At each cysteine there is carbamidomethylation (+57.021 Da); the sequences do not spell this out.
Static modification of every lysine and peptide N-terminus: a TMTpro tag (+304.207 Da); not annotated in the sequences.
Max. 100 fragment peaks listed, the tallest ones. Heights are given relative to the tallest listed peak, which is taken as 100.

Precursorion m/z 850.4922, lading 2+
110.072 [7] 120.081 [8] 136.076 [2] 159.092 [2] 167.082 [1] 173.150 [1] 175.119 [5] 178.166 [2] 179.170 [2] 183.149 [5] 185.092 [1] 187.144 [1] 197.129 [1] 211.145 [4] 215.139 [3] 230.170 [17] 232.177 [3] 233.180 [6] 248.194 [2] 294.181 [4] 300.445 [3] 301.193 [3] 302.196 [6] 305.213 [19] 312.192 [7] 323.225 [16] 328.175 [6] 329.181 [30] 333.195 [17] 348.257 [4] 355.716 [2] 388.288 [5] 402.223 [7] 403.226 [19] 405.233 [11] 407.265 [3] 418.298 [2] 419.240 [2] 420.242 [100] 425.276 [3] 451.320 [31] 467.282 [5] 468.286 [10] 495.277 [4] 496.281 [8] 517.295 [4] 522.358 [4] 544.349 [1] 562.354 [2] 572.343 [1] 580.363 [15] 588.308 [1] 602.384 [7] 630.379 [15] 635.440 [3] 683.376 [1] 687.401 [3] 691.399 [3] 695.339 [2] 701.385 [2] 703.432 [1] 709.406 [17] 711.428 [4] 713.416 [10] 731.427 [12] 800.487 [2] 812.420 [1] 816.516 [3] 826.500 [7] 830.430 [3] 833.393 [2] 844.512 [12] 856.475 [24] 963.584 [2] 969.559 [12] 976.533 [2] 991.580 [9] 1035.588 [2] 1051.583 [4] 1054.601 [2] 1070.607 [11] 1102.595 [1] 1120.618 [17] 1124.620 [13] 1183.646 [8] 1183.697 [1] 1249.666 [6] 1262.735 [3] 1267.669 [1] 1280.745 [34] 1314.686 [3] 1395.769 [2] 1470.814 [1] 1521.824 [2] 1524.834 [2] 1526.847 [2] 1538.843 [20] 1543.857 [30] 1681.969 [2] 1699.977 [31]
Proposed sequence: DPLTLFEEK (99%)
Modifications: only the fixed ones | Chemical formula: C66[13C]14H128N12[15N]4O23 | Calculated monoisotopic mass: 1698.9689 Da | Precursor error: +0.5 ppm | Share of listed intensity explained: 57% | Source protein: Glutamate--cysteine ligase catalytic subunit (GCLC, P48506) | Residues: 378-386 | Species: Homo sapiens | Precursor neutral mass: 1698.970 Da | Order not fixed by the main ion series: none
Ion assignments: Imm-F (120.081), PL-CO internal (183.149), LT-CO internal (187.144), LT-H2O internal (197.129), PL internal (211.145), LT internal (215.139), PLT-H2O internal (294.181), intact tag (305.213), PLT internal (312.192), b(1) (420.242), PLTL internal (425.276), y(1) (451.320), b(2) (517.295), y(2)-H2O (562.354), PLTLF internal (572.343), y(2) (580.363), a(3) (602.384), b(3) (630.379), y(3)-H2O (691.399), PLTLFE internal (701.385), a(4) (703.432), y(3) (709.406), b(4)-H2O (713.416), b(4) (731.427), a(5) (816.516), b(5)-H2O (826.500), b(5) (844.512), y(4) (856.475), a(6) (963.584), y(5) (969.559), b(6) (991.580), y(6) (1070.607), b(7) (1120.618), y(7) (1183.697), b(8) (1249.666), y(8)-H2O (1262.735), y(8) (1280.745), precursor (1699.977)

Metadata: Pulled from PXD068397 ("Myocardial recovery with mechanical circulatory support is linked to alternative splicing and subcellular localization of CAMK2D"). Sample: Homo sapiens. The peptides result from digestion with trypsin. Acquired on Q Exactive HF-X. Fragments with a clear isotope pattern were recalculated as singly charged ions.